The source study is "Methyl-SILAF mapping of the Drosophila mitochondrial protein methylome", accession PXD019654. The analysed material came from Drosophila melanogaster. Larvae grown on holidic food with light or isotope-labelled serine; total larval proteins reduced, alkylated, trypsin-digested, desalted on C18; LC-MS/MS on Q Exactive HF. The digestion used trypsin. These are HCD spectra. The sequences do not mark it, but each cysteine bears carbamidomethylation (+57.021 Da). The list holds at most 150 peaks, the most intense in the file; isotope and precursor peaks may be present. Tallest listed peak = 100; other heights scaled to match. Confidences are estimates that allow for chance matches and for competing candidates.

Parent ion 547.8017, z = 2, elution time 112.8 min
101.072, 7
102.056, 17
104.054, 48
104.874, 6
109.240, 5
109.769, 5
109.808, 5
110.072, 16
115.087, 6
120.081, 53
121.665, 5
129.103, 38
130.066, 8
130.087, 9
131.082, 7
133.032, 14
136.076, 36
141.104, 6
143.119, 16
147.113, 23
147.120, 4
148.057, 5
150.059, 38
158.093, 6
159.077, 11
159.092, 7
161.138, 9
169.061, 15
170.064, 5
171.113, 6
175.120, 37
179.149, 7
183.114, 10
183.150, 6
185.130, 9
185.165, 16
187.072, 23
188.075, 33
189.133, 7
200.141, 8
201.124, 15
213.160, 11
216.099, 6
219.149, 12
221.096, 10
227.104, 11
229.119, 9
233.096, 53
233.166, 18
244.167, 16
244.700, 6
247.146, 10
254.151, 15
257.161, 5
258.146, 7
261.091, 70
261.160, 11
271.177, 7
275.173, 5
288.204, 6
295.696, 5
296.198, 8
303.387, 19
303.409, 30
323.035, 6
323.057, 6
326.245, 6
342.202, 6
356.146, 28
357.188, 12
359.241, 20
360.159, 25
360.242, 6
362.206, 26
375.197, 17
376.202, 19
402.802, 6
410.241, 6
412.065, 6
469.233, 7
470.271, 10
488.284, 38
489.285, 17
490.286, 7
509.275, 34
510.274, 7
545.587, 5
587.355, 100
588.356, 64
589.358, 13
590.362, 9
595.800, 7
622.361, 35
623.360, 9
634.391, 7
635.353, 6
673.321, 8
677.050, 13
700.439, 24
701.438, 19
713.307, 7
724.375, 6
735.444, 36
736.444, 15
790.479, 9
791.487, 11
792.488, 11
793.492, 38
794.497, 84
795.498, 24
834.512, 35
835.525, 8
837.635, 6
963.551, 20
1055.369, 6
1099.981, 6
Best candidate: MEVLLFSQK
Certainty: 99%
Chemical formula: C50H83N11O14S | Mass error: +4.3 ppm | Explained intensity: 31% | Cleavages seen: 8 of 8 | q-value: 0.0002 | From protein: rRNA methyltransferase 3, mitochondrial (CG14100, Q9VW14) | Taxon: Drosophila melanogaster | Measured neutral mass: 1093.589 Da | Order taken from the database: none
Matched peaks:
261.091	b2
233.096	a2
120.081	imm. F
104.054	imm. M
129.103	y1-H2O
735.444	y6
834.512	y7
622.361	y5
509.275	y4
362.206	y3
360.159	b3
147.113	y1
963.551	y8
102.056	imm. E
736.444	y6 iso1
623.360	y5 iso1
130.087	y1-NH3
510.274	y4 iso1
101.072	imm. Q
258.146	y2-NH3
326.245	VLL internal
342.202	EVL internal
275.173	y2
257.161	y2-H2O